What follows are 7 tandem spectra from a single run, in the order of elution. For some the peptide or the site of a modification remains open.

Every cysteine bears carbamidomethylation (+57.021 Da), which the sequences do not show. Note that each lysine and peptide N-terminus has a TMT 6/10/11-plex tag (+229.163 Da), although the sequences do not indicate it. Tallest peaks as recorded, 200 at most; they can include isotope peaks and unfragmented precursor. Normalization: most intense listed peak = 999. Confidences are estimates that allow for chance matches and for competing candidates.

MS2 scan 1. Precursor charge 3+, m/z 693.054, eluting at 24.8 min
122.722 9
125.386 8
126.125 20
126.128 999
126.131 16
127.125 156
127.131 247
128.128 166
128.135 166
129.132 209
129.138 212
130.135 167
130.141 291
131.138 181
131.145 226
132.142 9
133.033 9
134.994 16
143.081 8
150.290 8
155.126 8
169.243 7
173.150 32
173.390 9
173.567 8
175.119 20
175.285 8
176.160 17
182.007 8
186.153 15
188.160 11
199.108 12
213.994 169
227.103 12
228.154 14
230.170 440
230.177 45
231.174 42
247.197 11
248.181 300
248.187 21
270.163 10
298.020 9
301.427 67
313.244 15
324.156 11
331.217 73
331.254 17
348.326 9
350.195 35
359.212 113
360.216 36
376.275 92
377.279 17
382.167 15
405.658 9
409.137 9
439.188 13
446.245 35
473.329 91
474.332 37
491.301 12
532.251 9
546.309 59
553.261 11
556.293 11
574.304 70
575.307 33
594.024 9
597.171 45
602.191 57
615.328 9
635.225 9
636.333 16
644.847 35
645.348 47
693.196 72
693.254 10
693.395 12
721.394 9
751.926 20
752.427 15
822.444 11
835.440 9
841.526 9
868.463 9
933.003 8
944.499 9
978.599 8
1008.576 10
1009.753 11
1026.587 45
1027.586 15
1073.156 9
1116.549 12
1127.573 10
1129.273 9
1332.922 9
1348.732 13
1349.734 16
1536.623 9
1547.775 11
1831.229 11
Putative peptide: ESQPPEKTTEDK at M+1
Confidence in the match: 99%
Close rivals: none
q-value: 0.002 | Neutral mass: 2076.140 Da (M+1 peak)
Assignments: 126.128: reporter ion, 230.170: intact tag, 130.141: reporter ion, 127.131: reporter ion, 131.145: reporter ion, 129.138: reporter ion, 129.132: reporter ion, 131.138: reporter ion, 130.135: reporter ion, 128.128: reporter ion, 128.135: reporter ion, 127.125: reporter ion, 359.212: b1, 376.275: y1, 331.217: a1, 574.304: b3, 546.309: a3, 231.174: intact tag M+1, 360.216: b1 M+1, 446.245: b2, 575.307: b3 M+1, 751.926: y9²⁺, 126.125: reporter ion, 377.279: y1 M+1, 126.131: reporter ion, 752.427: y9²⁺ M+1, 491.301: y2, 556.293: b3-H2O, 324.156: int PPE, 822.444: y5, 721.394: y4, 132.142: reporter ion M+1

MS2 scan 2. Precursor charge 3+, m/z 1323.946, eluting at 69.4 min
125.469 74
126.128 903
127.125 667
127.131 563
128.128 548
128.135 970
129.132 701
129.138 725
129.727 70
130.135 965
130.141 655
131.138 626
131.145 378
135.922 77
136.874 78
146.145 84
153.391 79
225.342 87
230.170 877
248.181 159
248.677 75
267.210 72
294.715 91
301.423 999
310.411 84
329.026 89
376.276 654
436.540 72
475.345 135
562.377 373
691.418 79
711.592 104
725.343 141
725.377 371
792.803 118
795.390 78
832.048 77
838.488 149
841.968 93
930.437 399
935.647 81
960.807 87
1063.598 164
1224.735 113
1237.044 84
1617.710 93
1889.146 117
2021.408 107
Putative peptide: GPSSQEDESGGLEDSPDRGACSTPEMPQFESVK at M+1
Confidence in the match: 90%
Close rivals: none
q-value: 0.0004 | Neutral mass: 3968.816 Da (M+1 peak)
Assignments: 128.135: reporter ion, 130.135: reporter ion, 126.128: reporter ion, 230.170: intact tag, 129.138: reporter ion, 129.132: reporter ion, 127.125: reporter ion, 130.141: reporter ion, 376.276: y1, 131.138: reporter ion, 127.131: reporter ion, 128.128: reporter ion, 930.437: b7, 131.145: reporter ion, 562.377: y3, 1063.598: y7, 838.488: y5, 475.345: y2, 1617.710: b14, 691.418: y4

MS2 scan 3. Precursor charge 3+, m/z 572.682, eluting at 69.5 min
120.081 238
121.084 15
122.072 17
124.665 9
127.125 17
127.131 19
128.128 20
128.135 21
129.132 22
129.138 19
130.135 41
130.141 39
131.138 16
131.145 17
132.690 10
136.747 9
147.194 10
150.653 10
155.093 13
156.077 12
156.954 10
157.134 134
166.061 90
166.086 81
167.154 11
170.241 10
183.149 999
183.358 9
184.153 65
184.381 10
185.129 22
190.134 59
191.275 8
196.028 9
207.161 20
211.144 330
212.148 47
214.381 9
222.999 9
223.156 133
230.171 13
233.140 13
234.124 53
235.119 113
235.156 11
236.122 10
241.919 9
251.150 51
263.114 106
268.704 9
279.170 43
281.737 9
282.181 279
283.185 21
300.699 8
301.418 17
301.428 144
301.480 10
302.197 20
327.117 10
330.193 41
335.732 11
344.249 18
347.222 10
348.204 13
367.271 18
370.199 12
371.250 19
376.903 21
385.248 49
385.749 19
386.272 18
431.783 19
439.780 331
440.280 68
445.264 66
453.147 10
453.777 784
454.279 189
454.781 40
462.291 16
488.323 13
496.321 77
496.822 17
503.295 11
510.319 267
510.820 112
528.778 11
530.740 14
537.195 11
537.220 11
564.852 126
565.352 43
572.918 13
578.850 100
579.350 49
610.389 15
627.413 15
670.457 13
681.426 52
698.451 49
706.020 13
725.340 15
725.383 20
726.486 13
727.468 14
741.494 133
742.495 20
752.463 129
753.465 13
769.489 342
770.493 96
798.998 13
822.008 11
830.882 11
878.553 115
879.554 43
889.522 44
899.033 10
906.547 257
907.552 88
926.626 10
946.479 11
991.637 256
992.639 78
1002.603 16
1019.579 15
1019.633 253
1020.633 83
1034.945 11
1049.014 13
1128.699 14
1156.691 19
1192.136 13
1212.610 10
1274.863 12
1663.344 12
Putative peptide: RLQAAHLHPIAIF
Confidence in the match: 99%
Close rivals: none
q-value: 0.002 | Neutral mass: 1715.024 Da
Assignments: 453.777: b6²⁺, 769.489: b5, 282.181: int PIA, 510.319: b7²⁺, 906.547: b6, 991.637: a7, 1019.633: b7, 120.081: immonium F, 454.279: b6²⁺ M+1, 741.494: a5, 752.463: b5-NH3, 878.553: a6, 510.820: b7²⁺ M+1, 578.850: b8²⁺, 770.493: b5 M+1, 907.552: b6 M+1, 1020.633: b7 M+1, 166.086: y1, 992.639: a7 M+1, 445.264: b6-NH3²⁺, 681.426: b4-NH3, 579.350: b8²⁺ M+1, 385.248: b5²⁺, 698.451: b4, 889.522: b6-NH3, 879.554: a6 M+1, 279.170: y2, 130.135: reporter ion, 454.781: b6²⁺ M+2, 130.141: reporter ion, 129.132: reporter ion, 128.135: reporter ion, 283.185: int PIA M+1, 128.128: reporter ion, 742.495: a5 M+1, 385.749: b5²⁺ M+1, 1156.691: b8, 129.138: reporter ion, 127.131: reporter ion, 386.272: b1, 131.145: reporter ion, 127.125: reporter ion, 131.138: reporter ion, 1002.603: b7-NH3, 121.084: immonium F M+1, 627.413: b3, 610.389: b3-NH3, 1128.699: a8, 348.204: int LHP, 753.465: b5-NH3 M+1, 230.171: intact tag, 670.457: a4

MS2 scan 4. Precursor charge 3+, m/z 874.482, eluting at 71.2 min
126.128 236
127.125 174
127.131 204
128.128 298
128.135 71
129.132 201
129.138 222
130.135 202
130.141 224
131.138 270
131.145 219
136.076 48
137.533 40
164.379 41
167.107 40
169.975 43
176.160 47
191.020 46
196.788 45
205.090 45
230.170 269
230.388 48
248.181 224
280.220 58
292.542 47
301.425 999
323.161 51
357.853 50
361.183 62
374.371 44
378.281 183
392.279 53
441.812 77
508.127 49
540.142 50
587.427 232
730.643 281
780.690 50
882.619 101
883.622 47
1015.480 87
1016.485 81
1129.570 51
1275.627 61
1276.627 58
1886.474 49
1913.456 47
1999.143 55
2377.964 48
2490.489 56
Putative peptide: KPVVPSNTFLSNQM[Oxidation]LEGER at M+1
Confidence in the match: 45%
Close rivals: KPVVP[Oxidation]SNTFLSNQMLEGER at M+1 (prob. 10%)
Same sequence; the site is what is uncertain.
Neutral mass: 2620.424 Da (M+1 peak)
Assignments, taking the likeliest candidate: 128.128: reporter ion, 131.138: reporter ion, 230.170: intact tag, 126.128: reporter ion, 587.427: b1, 130.141: reporter ion, 129.138: reporter ion, 131.145: reporter ion, 127.131: reporter ion, 130.135: reporter ion, 129.132: reporter ion, 127.125: reporter ion, 882.619: b4, 1015.480: y9-CH4SO, 1016.485: y9-CH4SO M+1, 441.812: b4²⁺, 128.135: reporter ion, 361.183: y3, 1275.627: y11-CH4SO, 1276.627: y11-CH4SO M+1, 392.279: b3²⁺, 883.622: b4 M+1

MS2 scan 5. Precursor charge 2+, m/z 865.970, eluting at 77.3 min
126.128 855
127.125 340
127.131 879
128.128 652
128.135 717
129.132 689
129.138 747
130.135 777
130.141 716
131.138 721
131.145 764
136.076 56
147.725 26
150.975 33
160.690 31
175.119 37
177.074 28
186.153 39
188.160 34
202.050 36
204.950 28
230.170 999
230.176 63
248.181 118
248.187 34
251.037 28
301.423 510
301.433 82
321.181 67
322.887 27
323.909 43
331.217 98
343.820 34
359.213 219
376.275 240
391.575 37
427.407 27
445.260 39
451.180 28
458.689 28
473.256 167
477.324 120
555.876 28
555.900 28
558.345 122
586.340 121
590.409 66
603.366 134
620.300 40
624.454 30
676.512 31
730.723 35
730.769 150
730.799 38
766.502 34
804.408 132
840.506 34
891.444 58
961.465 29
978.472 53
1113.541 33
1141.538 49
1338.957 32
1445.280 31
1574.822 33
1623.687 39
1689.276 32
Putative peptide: ENLW[Dioxidation]SSYLTK
Confidence in the match: 90%
Close rivals: none
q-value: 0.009 | Neutral mass: 1729.925 Da
Assignments: 230.170: intact tag, 127.131: reporter ion, 126.128: reporter ion, 130.135: reporter ion, 131.145: reporter ion, 129.138: reporter ion, 131.138: reporter ion, 128.135: reporter ion, 130.141: reporter ion, 129.132: reporter ion, 128.128: reporter ion, 127.125: reporter ion, 376.275: y1, 359.213: b1, 473.256: b2, 804.408: b4, 558.345: a3, 586.340: b3, 477.324: y2, 331.217: a1, 590.409: y3, 891.444: b5, 136.076: immonium Y, 978.472: b6, 1141.538: b7, 445.260: a2, 840.506: y5, 1113.541: a7

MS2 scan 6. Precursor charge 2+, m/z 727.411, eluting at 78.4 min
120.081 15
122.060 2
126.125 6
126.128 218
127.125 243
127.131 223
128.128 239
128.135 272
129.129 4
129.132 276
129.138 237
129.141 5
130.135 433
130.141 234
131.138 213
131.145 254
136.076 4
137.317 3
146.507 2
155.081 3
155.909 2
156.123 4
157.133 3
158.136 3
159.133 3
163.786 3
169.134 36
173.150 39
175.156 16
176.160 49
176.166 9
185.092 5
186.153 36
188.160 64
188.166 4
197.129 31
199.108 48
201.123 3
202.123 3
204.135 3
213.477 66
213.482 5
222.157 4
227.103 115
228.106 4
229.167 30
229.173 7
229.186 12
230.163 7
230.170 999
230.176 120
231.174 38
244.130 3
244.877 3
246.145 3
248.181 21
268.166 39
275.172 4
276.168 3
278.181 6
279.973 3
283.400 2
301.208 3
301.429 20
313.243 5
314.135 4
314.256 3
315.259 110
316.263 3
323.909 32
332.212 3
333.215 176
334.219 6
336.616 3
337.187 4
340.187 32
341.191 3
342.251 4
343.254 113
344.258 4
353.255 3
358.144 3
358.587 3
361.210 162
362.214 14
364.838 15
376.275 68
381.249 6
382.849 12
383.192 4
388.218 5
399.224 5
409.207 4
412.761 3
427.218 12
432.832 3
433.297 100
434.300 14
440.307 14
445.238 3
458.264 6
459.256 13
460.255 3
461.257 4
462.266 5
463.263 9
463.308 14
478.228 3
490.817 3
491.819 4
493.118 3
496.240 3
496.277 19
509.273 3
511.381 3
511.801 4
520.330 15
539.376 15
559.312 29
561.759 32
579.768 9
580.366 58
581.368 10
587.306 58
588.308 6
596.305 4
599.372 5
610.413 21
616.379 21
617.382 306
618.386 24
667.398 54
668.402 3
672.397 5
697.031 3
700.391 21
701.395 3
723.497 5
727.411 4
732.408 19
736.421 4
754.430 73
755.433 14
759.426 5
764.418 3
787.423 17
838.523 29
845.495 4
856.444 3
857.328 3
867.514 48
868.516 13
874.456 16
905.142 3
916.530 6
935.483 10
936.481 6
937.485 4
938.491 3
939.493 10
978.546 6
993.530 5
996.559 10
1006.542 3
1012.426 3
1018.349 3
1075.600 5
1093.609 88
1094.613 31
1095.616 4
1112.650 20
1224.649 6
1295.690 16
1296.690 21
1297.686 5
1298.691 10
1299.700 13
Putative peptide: MPELSSFGK
Confidence in the match: 99%
Close rivals: none
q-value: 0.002 | Neutral mass: 1452.807 Da
Assignments: 230.170: intact tag, 130.135: reporter ion, 129.132: reporter ion, 128.135: reporter ion, 131.145: reporter ion, 127.125: reporter ion, 128.128: reporter ion, 129.138: reporter ion, 130.141: reporter ion, 127.131: reporter ion, 126.128: reporter ion, 131.138: reporter ion, 333.215: a1, 361.210: b1, 433.297: y2, 1093.609: y8, 754.430: y5, 376.275: y1, 587.306: b3, 580.366: y3, 667.398: y4, 867.514: y6, 231.174: intact tag M+1, 340.187: int PEL, 1094.613: y8 M+1, 559.312: a3, 700.391: b4, 787.423: b5, 874.456: b6, 120.081: immonium F, 755.433: y5 M+1, 362.214: b1 M+1, 434.300: y2 M+1, 868.516: y6 M+1, 427.218: int PELS, 996.559: y7, 581.368: y3 M+1, 334.219: a1 M+1, 588.308: b3 M+1, 126.125: reporter ion, 458.264: b2, 978.546: y7-H2O, 672.397: a4, 1075.600: y8-H2O, 759.426: a5, 129.141: reporter ion, 1095.616: y8 M+2, 727.411: prec²⁺, 129.129: reporter ion, 736.421: y5-H2O, 856.444: b6-H2O, 701.395: b4 M+1, 341.191: int PEL M+1, 668.402: y4 M+1

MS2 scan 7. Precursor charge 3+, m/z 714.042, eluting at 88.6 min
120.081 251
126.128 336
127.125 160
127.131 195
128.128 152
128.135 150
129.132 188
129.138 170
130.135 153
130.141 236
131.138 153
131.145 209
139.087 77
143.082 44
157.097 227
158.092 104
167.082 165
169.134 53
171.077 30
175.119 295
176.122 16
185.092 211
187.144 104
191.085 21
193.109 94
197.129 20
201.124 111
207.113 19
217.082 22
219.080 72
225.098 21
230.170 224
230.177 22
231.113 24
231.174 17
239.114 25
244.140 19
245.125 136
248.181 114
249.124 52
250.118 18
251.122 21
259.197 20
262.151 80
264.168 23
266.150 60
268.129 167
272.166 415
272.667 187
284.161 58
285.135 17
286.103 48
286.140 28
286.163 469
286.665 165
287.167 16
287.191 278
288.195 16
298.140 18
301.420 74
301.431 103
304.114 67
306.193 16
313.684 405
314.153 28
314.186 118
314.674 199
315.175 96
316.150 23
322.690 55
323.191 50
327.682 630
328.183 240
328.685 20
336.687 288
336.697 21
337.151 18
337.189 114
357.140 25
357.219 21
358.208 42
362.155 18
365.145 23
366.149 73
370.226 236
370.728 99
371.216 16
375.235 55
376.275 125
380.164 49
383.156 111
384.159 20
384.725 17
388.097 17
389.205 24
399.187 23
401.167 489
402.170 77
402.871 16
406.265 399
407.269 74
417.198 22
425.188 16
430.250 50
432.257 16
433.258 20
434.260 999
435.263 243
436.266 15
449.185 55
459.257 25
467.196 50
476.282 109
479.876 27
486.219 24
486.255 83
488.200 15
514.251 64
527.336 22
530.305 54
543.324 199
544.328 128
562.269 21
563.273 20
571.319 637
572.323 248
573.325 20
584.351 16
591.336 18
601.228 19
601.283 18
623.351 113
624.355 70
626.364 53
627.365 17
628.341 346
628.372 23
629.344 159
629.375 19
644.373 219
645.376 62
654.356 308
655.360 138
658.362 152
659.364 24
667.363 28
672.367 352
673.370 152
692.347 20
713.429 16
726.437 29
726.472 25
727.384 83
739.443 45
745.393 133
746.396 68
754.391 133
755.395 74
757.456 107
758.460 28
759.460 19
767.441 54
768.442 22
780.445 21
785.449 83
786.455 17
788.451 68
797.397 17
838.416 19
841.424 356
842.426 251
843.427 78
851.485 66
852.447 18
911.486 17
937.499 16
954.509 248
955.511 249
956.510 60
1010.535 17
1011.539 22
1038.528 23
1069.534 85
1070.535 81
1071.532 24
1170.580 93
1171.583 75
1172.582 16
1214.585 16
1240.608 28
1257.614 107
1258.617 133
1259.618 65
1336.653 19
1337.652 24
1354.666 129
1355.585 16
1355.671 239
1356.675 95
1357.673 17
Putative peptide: GFHTIPSTDISMFTLSR at M+1
Confidence in the match: 99%
Close rivals: none
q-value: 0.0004 | Neutral mass: 2139.104 Da (M+1 peak)
Assignments: 434.260: b2, 571.319: b3, 327.682: b4-H2O²⁺, 401.167: int PSTD, 286.163: b3²⁺, 406.265: a2, 841.424: y7, 672.367: b4, 126.128: reporter ion, 654.356: b4-H2O, 175.119: y1, 336.687: b4²⁺, 287.191: b1, 120.081: immonium F, 842.426: y7 M+1, 955.511: y8 M+1, 572.323: b3 M+1, 954.509: y8, 435.263: b2 M+1, 328.183: b4-H2O²⁺ M+1, 1355.671: y12 M+1, 130.141: reporter ion, 157.097: int PS-CO, 230.170: intact tag, 644.373: a4, 185.092: int PS, 131.145: reporter ion, 543.324: a3, 127.131: reporter ion, 129.132: reporter ion, 129.138: reporter ion, 268.129: int PST-H2O, 286.665: b3²⁺ M+1, 167.082: int PS-H2O, 127.125: reporter ion, 131.138: reporter ion, 130.135: reporter ion, 128.128: reporter ion, 673.370: b4 M+1, 128.135: reporter ion, 655.360: b4-H2O M+1, 245.125: y2-NH3, 1258.617: y11 M+1, 754.391: y6, 1354.666: y12, 544.328: a3 M+1, 337.189: b4²⁺ M+1, 623.351: y5, 201.124: int IS, 476.282: y4, 757.456: a5, 1257.614: y11, 158.092: y1-NH3, 1356.675: y12 M+2, 1170.580: y10, 1069.534: y9, 785.449: b5, 1070.535: y9 M+1, 262.151: y2, 843.427: y7 M+2, 402.170: int PSTD M+1, 1171.583: y10 M+1, 755.395: y6 M+1, 407.269: a2 M+1, 366.149: int SMF, 219.080: int SM, 624.355: y5 M+1, 304.114: int STD, 1259.618: y11 M+2, 514.251: int PSTDI, 645.376: a4 M+1, 956.510: y8 M+2, 375.235: y3, 767.441: b5-H2O, 249.124: int FT, 467.196: int SMFT, 380.164: int MFT, 286.103: int STD-H2O, 358.208: y3-NH3, 286.140: int PST, 758.460: a5 M+1, 239.114: int HT, 459.257: y4-NH3, 231.113: int FT-H2O, 1337.652: y12-NH3, 1071.532: y9 M+2, 316.150: int DIS, 217.082: int TD, 768.442: b5-H2O M+1, 417.198: int STDI, 191.085: int SM-CO, 259.197: a1, 328.685: b4-H2O²⁺ M+2, 573.325: b3 M+2, 759.460: a5 M+2, 1336.653: y12-H2O, 244.140: y2-H2O, 601.283: int PSTDIS, 362.155: int MFT-H2O, 298.140: int DIS-H2O, 786.455: b5 M+1, 1357.673: y12 M+3, 231.174: intact tag M+1, 285.135: int FH, 287.167: b3²⁺ M+2, 176.122: y1 M+1, 288.195: b1 M+1, 1172.582: y10 M+2, 436.266: b2 M+2

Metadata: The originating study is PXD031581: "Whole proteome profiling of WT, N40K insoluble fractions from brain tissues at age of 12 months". Organism(s): Mus musculus. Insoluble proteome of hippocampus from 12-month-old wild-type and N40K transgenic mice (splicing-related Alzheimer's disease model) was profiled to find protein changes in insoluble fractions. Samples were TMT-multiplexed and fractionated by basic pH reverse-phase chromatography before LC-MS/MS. Experimental condition: run type: fraction series; material: hippocampus; time: 12 months of age; extract: RIPA-insoluble fraction (8 M urea, 2% SDS); tmt mix: wild type and N40K transgenic; fraction: 25. The digest was prepared with trypsin. Fragmentation: HCD; instrument: Q Exactive HF.